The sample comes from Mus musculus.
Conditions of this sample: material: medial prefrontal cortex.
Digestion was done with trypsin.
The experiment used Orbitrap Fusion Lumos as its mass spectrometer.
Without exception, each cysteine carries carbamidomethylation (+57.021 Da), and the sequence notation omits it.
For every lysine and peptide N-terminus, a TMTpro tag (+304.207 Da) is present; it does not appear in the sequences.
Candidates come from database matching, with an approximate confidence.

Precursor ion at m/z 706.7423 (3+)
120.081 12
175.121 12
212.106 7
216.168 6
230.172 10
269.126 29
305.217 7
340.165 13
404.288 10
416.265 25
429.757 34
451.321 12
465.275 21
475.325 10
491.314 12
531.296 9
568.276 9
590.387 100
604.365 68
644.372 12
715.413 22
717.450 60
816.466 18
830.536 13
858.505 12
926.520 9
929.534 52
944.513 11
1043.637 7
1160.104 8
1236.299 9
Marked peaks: y1+ +R = 175.121; y3+ +QI = 416.265; y4+ +D = 531.296; y5+ +I = 644.372; y6+ +A = 715.413; y7+ +T = 816.466; y8+ +Q = 944.513; b1+ +V = 404.288; b2+ +A = 475.325; b3+ +E = 604.365; b4+ +L = 717.450; b5+ +L = 830.536; y8-H2O+ = 926.520; tag ion = 305.217
Sequence: VAELLSSGLQTAIDQIR (99%)
Mods: only the fixed ones
Formula: C86[13C]7H161N23[15N]2O30
Calculated monoisotopic mass: 2117.2017 Da
Mass error: +1.6 ppm
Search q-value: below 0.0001
From protein: Serine/threonine-protein kinase ULK1 (Ulk1, O70405)
Protein positions: 907-923
Protein's organism: Mus musculus
Neutral mass: 2117.205 Da
Residues the ladder does not order: S6-L9, Q15-I16